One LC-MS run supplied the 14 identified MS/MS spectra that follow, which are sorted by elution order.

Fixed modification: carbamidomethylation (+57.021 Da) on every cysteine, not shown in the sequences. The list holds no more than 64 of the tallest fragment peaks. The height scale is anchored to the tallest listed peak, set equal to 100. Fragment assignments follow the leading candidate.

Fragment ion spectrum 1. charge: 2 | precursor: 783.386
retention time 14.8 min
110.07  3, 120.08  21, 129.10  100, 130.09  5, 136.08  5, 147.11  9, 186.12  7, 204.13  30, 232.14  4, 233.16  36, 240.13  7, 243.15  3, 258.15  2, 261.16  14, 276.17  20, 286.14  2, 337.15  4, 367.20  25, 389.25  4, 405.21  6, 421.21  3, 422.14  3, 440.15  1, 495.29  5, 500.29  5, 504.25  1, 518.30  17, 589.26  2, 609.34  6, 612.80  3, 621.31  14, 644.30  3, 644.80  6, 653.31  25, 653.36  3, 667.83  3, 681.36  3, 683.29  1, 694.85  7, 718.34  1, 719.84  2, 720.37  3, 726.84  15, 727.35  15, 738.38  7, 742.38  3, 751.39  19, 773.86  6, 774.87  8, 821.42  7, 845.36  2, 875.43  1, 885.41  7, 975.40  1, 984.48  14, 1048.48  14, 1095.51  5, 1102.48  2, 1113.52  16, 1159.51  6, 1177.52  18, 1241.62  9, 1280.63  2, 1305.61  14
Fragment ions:
  147.11 y1 +K
  204.13 y2 +G
  367.20 y3 +Y
  495.29 y4 +K
  609.34 y5 +N
  738.38 y6 +E
  885.41 y7 +M[+15.9949]
  1048.48 y8 +Y
  1177.52 y9 +E
  589.26 y9++
  1305.61 y10 +K
  653.31 y10++
  726.84 y11++ +F
  261.16 b2 +IF
  389.25 b3 +K
  518.30 b4 +E
  681.36 b5 +Y
  129.10 y1-H2O
  130.09 y1-NH3
  186.12 y2-H2O
  720.37 y6-H2O
  821.42 y7-CH4SO
  984.48 y8-CH4SO
  1113.52 y9-CH4SO
  1159.51 y9-H2O
  1241.62 y10-CH4SO
  621.31 y10-CH4SO++
  644.30 y10-H2O++
  644.80 y10-NH3++
  694.85 y11-CH4SO++
  718.34 y11-NH3++
  500.29 b4-H2O
  233.16 a2
  653.36 a5
  751.39 parent-CH4SO++
  774.87 parent-NH3++
  240.13 int. KE-H2O
  243.15 int. NK
  258.15 int. KE
  276.17 int. FK
  405.21 int. FKE
  421.21 int. KEY
  422.14 int. EYM[+15.9949]-H2O
  440.15 int. EYM[+15.9949]
  120.08 imm F
  136.08 imm Y
  727.35 y11++ M+1
ID: IFKEYM[+15.9949]ENKYGK
ID confidence: 99%
Alternative assignments: nothing close
Formula: C72H108N16O21S
Species: Acetivibrio thermocellus

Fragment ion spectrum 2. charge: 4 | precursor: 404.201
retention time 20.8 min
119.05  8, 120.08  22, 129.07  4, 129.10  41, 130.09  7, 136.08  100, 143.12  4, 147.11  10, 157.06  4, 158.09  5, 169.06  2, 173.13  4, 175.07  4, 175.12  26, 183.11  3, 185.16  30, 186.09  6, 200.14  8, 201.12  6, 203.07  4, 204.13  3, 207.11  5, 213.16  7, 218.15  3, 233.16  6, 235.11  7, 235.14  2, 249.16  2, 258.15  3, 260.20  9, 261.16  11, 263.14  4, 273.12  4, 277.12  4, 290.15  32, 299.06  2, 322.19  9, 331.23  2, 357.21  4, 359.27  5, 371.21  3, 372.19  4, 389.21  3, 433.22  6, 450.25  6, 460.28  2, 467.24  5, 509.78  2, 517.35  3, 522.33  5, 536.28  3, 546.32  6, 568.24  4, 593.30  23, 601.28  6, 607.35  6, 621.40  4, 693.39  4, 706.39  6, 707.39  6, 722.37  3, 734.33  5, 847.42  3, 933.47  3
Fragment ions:
  175.12 y1 +R
  290.15 y2 +D
  568.24 y4 +YD
  200.14 b2 +AK
  933.47 b8
  467.24 b8++
  158.09 y1-NH3
  273.12 y2-NH3
  183.11 b2-NH3
  120.08 imm F
  136.08 imm Y
ID: AKFEDKVDLYDDR
ID confidence: 90%
Alternative assignments: nothing close
Formula: C71H108N18O25
Species: Methanothermobacter thermautotrophicus

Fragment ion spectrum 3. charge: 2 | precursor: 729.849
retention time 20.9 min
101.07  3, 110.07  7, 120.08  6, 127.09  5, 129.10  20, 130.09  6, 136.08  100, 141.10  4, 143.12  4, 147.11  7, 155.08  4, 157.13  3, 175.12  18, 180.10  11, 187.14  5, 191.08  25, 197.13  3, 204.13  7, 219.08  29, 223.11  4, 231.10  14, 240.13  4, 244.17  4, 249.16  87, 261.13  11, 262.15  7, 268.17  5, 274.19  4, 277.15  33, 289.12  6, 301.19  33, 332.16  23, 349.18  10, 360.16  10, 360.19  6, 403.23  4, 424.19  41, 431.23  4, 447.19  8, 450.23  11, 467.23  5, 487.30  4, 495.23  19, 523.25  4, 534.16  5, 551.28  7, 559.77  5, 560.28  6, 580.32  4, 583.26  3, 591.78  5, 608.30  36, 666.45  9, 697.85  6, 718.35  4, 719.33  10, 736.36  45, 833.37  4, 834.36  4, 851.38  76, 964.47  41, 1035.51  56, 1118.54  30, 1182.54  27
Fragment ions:
  175.12 y1 +R
  262.15 y2 +S
  349.18 y3 +S
  450.23 y4 +T
  551.28 y5 +T
  736.36 y7 +QG
  964.47 y9 +LD
  1035.51 y10 +A
  1182.54 y11 +M[+15.9949]
  591.78 y11++
  277.15 b2 +YI
  424.19 b3 +M[+15.9949]
  495.23 b4 +A
  718.35 y7-H2O
  719.33 y7-NH3
  1118.54 y11-CH4SO
  559.77 y11-CH4SO++
  583.26 y11-NH3++
  360.19 b3-CH4SO
  431.23 b4-CH4SO
  834.36 b7-NH3
  249.16 a2
  467.23 a4
  697.85 parent-CH4SO++
  191.08 int. M[+15.9949]A-CO
  219.08 int. M[+15.9949]A
  261.13 int. IM[+15.9949]
  332.16 int. IM[+15.9949]A
  447.19 int. M[+15.9949]ALD
  101.07 imm Q
  136.08 imm Y
  560.28 y11-CH4SO++ M+1
ID: YIM[+15.9949]ALDQGTTSSR
ID confidence: 99%
Alternative assignments: nothing close
Formula: C60H99N17O23S
Species: Tepidanaerobacter acetatoxydans

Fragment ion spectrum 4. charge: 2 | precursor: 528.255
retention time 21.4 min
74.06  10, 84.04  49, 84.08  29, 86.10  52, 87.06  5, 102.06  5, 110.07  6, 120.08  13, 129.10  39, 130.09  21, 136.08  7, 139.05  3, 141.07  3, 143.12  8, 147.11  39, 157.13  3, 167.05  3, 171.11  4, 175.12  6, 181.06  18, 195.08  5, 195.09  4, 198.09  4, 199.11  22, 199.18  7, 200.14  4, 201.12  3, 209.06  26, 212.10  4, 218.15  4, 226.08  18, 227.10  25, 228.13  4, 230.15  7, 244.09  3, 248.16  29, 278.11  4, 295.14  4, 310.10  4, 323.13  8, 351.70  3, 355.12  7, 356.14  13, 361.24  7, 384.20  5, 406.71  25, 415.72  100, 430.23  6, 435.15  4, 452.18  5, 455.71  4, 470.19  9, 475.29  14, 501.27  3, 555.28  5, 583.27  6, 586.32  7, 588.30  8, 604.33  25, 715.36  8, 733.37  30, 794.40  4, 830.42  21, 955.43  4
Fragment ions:
  147.11 y1 +K
  248.16 y2 +T
  361.24 y3 +L
  475.29 y4 +N
  604.33 y5 +E
  733.37 y6 +E
  830.42 y7 +P
  415.72 y7++
  226.08 b2 +[-17.0265]-QN
  323.13 b3 +P
  452.18 b4 +E
  129.10 y1-H2O
  130.09 y1-NH3
  230.15 y2-H2O
  586.32 y5-H2O
  715.36 y6-H2O
  406.71 y7-H2O++
  209.06 b2-NH3
  435.15 b4-NH3
  84.04 a1
  198.09 a2
  295.14 a3
  199.11 int. PE-CO
  200.14 int. NL-CO
  212.10 int. NP
  227.10 int. PE
  228.13 int. NL
  244.09 int. EN
  356.14 int. PEE
  470.19 int. NPEE
  583.27 int. PEENL
  74.06 imm T
  84.08 imm K-NH3
  86.10 imm L/I
  87.06 imm N
  102.06 imm E
ID: [-17.0265]-QNPEENLTK
ID confidence: 99%
Alternative assignments: nothing close
Formula: C44H70N12O18
Species: Coprothermobacter proteolyticus

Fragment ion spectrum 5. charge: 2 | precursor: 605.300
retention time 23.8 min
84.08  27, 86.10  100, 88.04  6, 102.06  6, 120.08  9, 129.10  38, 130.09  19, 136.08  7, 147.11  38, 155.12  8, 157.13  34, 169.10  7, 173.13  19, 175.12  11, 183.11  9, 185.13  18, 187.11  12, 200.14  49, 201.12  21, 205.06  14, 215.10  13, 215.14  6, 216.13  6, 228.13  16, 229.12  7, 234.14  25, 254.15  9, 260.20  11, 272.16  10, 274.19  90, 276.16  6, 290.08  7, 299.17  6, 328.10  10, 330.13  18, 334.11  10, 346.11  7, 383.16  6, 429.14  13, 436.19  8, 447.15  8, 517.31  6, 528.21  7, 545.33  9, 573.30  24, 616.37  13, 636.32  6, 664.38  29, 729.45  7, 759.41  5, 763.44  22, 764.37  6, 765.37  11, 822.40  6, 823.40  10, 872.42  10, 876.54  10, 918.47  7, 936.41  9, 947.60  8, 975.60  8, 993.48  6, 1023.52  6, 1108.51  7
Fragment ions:
  175.12 y1 +R
  274.19 y2 +V
  517.31 y4 +KD
  664.38 y5 +F
  763.44 y6 +V
  346.11 b3 +[-17.0265]-QSM[+15.9949]
  447.15 b4 +T
  936.41 b8
  328.10 b3-H2O
  383.16 b4-CH4SO
  429.14 b4-H2O
  528.21 b5-H2O
  872.42 b8-CH4SO
  573.30 parent-CH4SO++
  84.08 imm K-NH3
  88.04 imm D
  120.08 imm F
ID: [-17.0265]-QSM[+15.9949]TVFKDVR
ID confidence: 99%
Alternative assignments: nothing close
Formula: C52H84N14O17S
Species: Coprothermobacter proteolyticus

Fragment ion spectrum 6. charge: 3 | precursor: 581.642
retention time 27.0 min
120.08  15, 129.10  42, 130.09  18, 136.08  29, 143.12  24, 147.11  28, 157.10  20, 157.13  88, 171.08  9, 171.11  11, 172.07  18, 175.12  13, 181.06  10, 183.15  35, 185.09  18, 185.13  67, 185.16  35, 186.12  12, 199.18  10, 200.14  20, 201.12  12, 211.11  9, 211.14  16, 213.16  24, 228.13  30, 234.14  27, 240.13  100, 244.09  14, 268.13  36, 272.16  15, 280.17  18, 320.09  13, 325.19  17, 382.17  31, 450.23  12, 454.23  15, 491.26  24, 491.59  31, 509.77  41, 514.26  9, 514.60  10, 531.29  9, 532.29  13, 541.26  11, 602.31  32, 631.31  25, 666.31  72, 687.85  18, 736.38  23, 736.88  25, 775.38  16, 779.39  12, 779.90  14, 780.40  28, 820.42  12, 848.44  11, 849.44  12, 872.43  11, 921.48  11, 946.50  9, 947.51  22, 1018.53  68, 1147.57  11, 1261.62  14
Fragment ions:
  147.11 y1 +K
  820.42 y7
  921.48 y8 +T
  1018.53 y9 +P
  509.77 y9++
  1147.57 y10 +E
  1261.62 y11 +N
  631.31 y11++
  687.85 y12++ +L
  736.38 y13++ +P
  491.26 y13+++
  779.90 y14++ +S
  185.13 b2 +AL
  272.16 b3 +S
  129.10 y1-H2O
  130.09 y1-NH3
  157.13 a2
  325.19 int. PLN
  454.23 int. PLNE
  120.08 imm F
  491.59 y13+++ M+1
  736.88 y13++ M+1
ID: ALSPLNEPTASRPFDK
ID confidence: 99%
Alternative assignments: nothing close
Formula: C77H123N21O25
Species: Coprothermobacter proteolyticus

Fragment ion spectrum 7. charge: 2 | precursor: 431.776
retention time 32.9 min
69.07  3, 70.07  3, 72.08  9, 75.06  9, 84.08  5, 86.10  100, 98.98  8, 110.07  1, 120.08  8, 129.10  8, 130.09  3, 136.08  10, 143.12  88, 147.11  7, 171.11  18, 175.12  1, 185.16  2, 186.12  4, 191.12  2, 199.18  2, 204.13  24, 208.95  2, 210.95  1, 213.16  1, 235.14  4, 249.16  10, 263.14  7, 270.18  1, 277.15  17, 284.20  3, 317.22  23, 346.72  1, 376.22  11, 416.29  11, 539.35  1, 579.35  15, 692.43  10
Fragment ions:
  147.11 y1 +K
  204.13 y2 +G
  317.22 y3 +I
  416.29 y4 +V
  579.35 y5 +Y
  692.43 y6 +I
  346.72 y6++
  171.11 b2 +GI
  284.20 b3 +I
  129.10 y1-H2O
  130.09 y1-NH3
  186.12 y2-H2O
  143.12 a2
  185.16 int. VI-CO
  213.16 int. VI
  235.14 int. YV-CO
  249.16 int. IY-CO
  263.14 int. YV
  270.18 int. VIG
  277.15 int. IY
  376.22 int. IYV
  72.08 imm V
  84.08 imm K-NH3
  86.10 imm L/I
  136.08 imm Y
ID: GIIYVIGK
ID confidence: 99%
Alternative assignments: nothing close
Formula: C42H71N9O10
Species: Acetivibrio thermocellus

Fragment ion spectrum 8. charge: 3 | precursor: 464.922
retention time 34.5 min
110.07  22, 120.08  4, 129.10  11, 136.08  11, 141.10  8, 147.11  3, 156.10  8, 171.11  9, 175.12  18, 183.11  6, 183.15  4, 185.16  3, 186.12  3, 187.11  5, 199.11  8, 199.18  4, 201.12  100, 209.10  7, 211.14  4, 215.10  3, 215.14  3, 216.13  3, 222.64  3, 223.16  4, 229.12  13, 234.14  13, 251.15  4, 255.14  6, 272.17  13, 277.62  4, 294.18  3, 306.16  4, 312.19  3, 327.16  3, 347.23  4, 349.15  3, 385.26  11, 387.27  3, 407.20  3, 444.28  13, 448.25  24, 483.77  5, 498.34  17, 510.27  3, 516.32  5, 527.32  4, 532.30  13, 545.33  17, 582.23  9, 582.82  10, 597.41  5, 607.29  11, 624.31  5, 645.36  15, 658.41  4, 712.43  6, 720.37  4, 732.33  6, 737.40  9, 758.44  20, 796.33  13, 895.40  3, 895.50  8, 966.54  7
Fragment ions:
  175.12 y1 +R
  387.27 y3 +IV
  516.32 y4 +E
  645.36 y5 +E
  758.44 y6 +I
  895.50 y7 +H
  448.25 y7++
  966.54 y8 +A
  483.77 y8++
  532.30 y9++ +P
  582.82 y10++ +T
  229.12 b2 +DI
  201.12 a2
  171.11 int. TP-CO
  199.11 int. TP
  209.10 int. AH
  215.14 int. IT
  223.16 int. HI-CO
  251.15 int. HI
  294.18 int. ITP-H2O
  306.16 int. PAH
  312.19 int. ITP
  407.20 int. TPAH
  110.07 imm H
ID: DITPAHIEEIVR
ID confidence: 99%
Alternative assignments: nothing close
Formula: C61H101N17O20
Species: Methanothermobacter thermautotrophicus

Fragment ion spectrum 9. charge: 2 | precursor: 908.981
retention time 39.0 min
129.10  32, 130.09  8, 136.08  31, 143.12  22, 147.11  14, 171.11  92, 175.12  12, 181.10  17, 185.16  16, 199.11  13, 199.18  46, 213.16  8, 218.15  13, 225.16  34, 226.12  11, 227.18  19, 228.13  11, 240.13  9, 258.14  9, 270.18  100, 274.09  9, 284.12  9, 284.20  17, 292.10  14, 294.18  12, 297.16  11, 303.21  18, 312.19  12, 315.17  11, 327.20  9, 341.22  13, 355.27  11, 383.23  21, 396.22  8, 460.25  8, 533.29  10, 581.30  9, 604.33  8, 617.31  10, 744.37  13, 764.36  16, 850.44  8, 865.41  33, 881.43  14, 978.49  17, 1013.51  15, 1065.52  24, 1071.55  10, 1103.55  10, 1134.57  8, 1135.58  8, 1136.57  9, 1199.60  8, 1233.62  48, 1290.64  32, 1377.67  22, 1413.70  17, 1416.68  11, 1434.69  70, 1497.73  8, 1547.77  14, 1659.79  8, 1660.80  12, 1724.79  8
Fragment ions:
  147.11 y1 +K
  218.15 y2 +A
  533.29 y5 +SDL
  604.33 y6 +A
  764.36 y7 +C
  865.41 y8 +T
  978.49 y9 +L
  1065.52 y10 +S
  1136.57 y11 +A
  1233.62 y12 +P
  617.31 y12++
  1290.64 y13 +G
  1377.67 y14 +S
  1434.69 y15 +G
  1547.77 y16 +I
  171.11 b2 +VA
  270.18 b3 +V
  129.10 y1-H2O
  130.09 y1-NH3
  1416.68 y15-H2O
  850.44 y18-H2O++
  143.12 a2
  185.16 int. VI-CO
  213.16 int. VI
  226.12 int. GPA
  240.13 int. IGS-H2O
  258.14 int. IGS
  284.20 int. AVI
  315.17 int. IGSG
  341.22 int. AVIG
ID: VAVIGSGPASLTCASDLAK
ID confidence: 99%
Alternative assignments: nothing close
Formula: C77H133N21O27S
Species: Acetivibrio thermocellus

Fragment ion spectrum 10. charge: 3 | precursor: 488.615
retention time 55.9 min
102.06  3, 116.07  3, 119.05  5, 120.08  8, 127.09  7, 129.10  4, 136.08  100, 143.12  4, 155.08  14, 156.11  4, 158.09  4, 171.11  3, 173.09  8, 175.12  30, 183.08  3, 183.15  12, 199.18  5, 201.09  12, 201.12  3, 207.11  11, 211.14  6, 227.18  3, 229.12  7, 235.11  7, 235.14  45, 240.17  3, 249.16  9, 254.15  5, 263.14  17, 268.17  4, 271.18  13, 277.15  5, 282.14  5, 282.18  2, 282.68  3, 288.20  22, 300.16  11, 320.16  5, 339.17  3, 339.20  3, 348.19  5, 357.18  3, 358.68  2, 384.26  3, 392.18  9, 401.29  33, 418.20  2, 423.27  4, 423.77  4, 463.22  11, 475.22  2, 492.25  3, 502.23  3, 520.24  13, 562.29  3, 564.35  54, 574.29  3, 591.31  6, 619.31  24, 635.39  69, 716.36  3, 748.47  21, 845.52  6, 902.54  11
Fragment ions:
  175.12 y1 +R
  288.20 y2 +I
  401.29 y3 +I
  564.35 y4 +Y
  282.68 y4++
  635.39 y5 +A
  748.47 y6 +L
  845.52 y7 +P
  423.27 y7++
  902.54 y8 +G
  263.14 b2 +YV
  392.18 b3 +E
  463.22 b4 +A
  562.29 b5 +V
  619.31 b6 +G
  716.36 b7 +P
  158.09 y1-NH3
  271.18 y2-NH3
  384.26 y3-NH3
  235.14 a2
  591.31 a6
  127.09 int. GP-CO
  143.12 int. AV-CO
  155.08 int. GP
  171.11 int. AV
  173.09 int. EA-CO
  183.08 int. EA-H2O
  183.15 int. PL-CO
  199.18 int. II-CO
  201.09 int. EA
  201.12 int. VE-CO
  207.11 int. AY-CO
  211.14 int. PL
  227.18 int. II
  229.12 int. VE
  235.11 int. AY
  249.16 int. YI-CO
  254.15 int. VGP
  268.17 int. GPL
  277.15 int. YI
  282.14 int. VEA-H2O
  282.18 int. PLA
  300.16 int. VEA
  339.20 int. GPLA
  348.19 int. LAY
  357.18 int. EAVG
  102.06 imm E
  136.08 imm Y
  423.77 y7++ M+1
ID: YVEAVGPLAYIIR
ID confidence: 99%
Alternative assignments: nothing close
Formula: C70H110N16O18
Species: Acetivibrio thermocellus

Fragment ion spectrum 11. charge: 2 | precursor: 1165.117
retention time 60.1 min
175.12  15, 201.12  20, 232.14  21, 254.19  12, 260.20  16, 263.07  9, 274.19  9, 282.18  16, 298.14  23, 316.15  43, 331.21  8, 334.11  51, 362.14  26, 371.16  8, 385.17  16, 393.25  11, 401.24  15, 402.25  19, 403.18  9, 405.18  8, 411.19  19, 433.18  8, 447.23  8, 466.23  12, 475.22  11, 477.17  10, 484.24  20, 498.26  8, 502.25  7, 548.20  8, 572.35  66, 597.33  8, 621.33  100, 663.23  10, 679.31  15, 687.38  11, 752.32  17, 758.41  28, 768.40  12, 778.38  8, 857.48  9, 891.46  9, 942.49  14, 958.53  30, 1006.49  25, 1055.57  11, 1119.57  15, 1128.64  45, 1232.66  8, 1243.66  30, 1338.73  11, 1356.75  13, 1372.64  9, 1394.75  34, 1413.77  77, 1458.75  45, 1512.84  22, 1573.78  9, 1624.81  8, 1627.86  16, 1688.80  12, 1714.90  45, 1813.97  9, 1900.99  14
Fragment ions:
  175.12 y1 +R
  232.14 y2 +G
  331.21 y3 +V
  402.25 y4 +A
  572.35 y6 +GL
  687.38 y7 +D
  758.41 y8 +A
  857.48 y9 +V
  958.53 y10 +T
  1128.64 y12 +GI
  1243.66 y13 +D
  1356.75 y14 +L
  1413.77 y15 +G
  1512.84 y16 +V
  1627.86 y17 +D
  1714.90 y18 +S
  1813.97 y19 +V
  1900.99 y20 +S
  201.12 b2 +LS
  316.15 b3 +D
  1338.73 y14-H2O
  942.49 y20-NH3++
  298.14 b3-H2O
  498.26 b5-H2O
  597.33 b6-H2O
  403.18 int. SDIS
ID: LSDISVSDVGLDGITVADGLAVGR
ID confidence: 99%
Alternative assignments: nothing close
Formula: C99H169N27O37
Species: Coprothermobacter proteolyticus

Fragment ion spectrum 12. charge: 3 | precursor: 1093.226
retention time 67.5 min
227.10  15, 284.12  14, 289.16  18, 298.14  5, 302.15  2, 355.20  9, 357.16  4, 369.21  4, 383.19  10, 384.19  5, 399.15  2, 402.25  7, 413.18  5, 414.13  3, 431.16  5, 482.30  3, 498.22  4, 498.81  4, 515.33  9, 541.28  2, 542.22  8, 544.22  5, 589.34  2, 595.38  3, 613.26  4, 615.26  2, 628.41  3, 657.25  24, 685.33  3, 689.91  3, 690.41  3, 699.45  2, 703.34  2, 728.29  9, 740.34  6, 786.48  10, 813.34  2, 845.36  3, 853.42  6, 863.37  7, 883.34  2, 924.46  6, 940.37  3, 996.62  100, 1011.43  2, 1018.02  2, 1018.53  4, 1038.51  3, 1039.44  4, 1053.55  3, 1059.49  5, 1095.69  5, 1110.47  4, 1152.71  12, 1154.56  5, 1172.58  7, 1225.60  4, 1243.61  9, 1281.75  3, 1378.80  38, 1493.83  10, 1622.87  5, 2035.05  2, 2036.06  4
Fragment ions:
  289.16 y3 +GGR
  402.25 y4 +I
  515.33 y5 +L
  628.41 y6 +I
  699.45 y7 +A
  786.48 y8 +S
  996.62 y10 +PI
  498.81 y10++
  1095.69 y11 +V
  1152.71 y12 +G
  1281.75 y13 +E
  1378.80 y14 +P
  689.91 y14++
  1493.83 y15 +D
  1622.87 y16 +E
  2035.05 y19 +PEW
  1018.02 y19++
  1053.55 y20++ +A
  703.34 b7
  863.37 b8 +C
  1059.49 b10 +PV
  1172.58 b11 +I
  1243.61 b12 +A
  302.15 b3-H2O
  685.33 b7-H2O
  845.36 b8-H2O
  1154.56 b11-H2O
  1225.60 b12-H2O
  227.10 int. PE
  284.12 int. PEG
  298.14 int. APE
  357.16 int. CPV
  369.21 int. PISA
  383.19 int. PEGV
  384.19 int. PASQ
  399.15 int. DPEG
  413.18 int. PEW
  431.16 int. WED
  482.30 int. PISAI
  542.22 int. PEWE
  544.22 int. PASQC
  595.38 int. PISAIL
  657.25 int. PEWED
  690.41 y14++ M+1
  1018.53 y19++ M+1
  2036.06 y19 M+1
ID: FTAPASQCPVIAPEWEDPEGVPISAILIGGR
ID confidence: 99%
Alternative assignments: nothing close
Formula: C148H229N37O45S
Species: Acetivibrio thermocellus

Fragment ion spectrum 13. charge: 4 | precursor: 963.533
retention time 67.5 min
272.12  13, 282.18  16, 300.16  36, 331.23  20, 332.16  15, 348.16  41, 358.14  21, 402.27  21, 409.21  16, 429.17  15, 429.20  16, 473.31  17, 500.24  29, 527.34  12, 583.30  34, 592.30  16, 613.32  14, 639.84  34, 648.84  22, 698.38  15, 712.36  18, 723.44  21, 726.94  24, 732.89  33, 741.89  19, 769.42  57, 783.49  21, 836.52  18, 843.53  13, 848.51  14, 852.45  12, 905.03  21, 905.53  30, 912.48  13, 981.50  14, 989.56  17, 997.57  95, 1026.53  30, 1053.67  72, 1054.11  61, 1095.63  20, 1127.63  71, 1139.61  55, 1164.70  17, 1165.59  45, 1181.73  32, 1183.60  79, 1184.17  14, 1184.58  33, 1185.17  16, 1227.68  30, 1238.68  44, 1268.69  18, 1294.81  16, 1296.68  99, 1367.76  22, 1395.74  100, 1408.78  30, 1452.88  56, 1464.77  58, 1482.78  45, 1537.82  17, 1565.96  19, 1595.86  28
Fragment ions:
  331.23 y3 +IAK
  402.27 y4 +A
  473.31 y5 +A
  843.53 y8 +KEL
  1053.67 y10 +PI
  527.34 y10++
  1181.73 y11 +Q
  1294.81 y12 +I
  1452.88 y14 +GT
  726.94 y14++
  1565.96 y15 +I
  783.49 y15++
  905.03 y17++ +NE
  997.57 y19++ +AN
  300.16 b3 +DLA
  429.20 b4 +E
  500.24 b5 +A
  613.32 b6 +I
  769.42 b7 +R
  981.50 b9 +PD
  1183.60 b11 +TT
  592.30 b11++
  1296.68 b12 +L
  648.84 b12++
  1395.74 b13 +V
  698.38 b13++
  1482.78 b14 +S
  741.89 b14++
  1595.86 b15 +I
  1164.70 y11-NH3
  1165.59 b11-H2O
  583.30 b11-H2O++
  639.84 b12-H2O++
  1464.77 b14-H2O
  732.89 b14-H2O++
  1268.69 a12
  1367.76 a13
  272.12 int. AEA
  332.16 int. SIM
  358.14 int. NNE
  429.17 int. ANNE
  905.53 y17++ M+1
ID: DLAEAIRPDTTLVSIMMANNEIGTIQPIKELAAIAK
ID confidence: 90%
Alternative assignments: nothing close
Formula: C168H288N44O54S2
Species: Thermoclostridium stercorarium

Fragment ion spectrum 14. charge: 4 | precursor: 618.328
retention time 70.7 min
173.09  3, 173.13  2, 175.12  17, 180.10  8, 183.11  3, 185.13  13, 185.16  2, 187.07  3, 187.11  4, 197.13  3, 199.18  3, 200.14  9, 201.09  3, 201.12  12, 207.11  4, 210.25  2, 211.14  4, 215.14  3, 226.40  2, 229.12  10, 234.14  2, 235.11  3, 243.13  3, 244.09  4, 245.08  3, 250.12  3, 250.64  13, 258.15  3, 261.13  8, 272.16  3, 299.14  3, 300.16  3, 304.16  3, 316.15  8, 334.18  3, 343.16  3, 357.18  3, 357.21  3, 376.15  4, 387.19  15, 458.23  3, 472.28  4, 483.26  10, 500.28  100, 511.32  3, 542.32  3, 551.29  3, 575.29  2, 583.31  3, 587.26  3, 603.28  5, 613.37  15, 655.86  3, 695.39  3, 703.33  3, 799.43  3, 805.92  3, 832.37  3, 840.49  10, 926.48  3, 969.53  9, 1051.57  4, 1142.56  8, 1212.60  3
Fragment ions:
  175.12 y1 +R
  304.16 y2 +E
  500.28 y4 +PV
  250.64 y4++
  613.37 y5 +I
  840.49 y7 +NI
  969.53 y8 +E
  185.13 b2 +AI
  272.16 b3 +S
  387.19 b4 +D
  799.43 b8
  1142.56 b11 +EDV
  483.26 y4-NH3
  655.86 y11-H2O++
  173.09 int. AE-CO
  173.13 int. IS-CO
  183.11 int. IS-H2O
  197.13 int. PV
  201.09 int. AE
  201.12 int. IS
  211.14 int. IP
  229.12 int. DI
  244.09 int. EN
  245.08 int. ED
  261.13 int. LM[+15.9949]
  300.16 int. DIA
  316.15 int. ISD
  343.16 int. VEN
  357.18 int. ENI
  376.15 int. M[+15.9949]VE
ID: AISDIAEVEDVLM[+15.9949]VENIIPVER
ID confidence: 99%
Alternative assignments: nothing close
Formula: C107H180N26O38S
Species: Acetivibrio thermocellus

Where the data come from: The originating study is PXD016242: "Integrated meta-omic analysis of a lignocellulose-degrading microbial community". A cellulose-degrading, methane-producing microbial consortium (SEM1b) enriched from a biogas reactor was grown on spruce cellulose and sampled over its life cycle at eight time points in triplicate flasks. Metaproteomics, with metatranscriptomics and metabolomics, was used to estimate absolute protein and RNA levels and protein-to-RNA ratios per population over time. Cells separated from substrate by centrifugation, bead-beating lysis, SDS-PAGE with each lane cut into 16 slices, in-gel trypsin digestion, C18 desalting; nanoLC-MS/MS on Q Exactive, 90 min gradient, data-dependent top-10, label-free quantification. The sample: organism: SEM1b microbial consortium (Ruminiclostridium thermocellum, Coprothermobacter proteolyticus, Methanothermobacter thermautotrophicus and others); material: cells from culture; medium: spruce cellulose medium; time: 23 h. Digestion protease: trypsin. How were the spectra acquired? On Q Exactive, using HCD.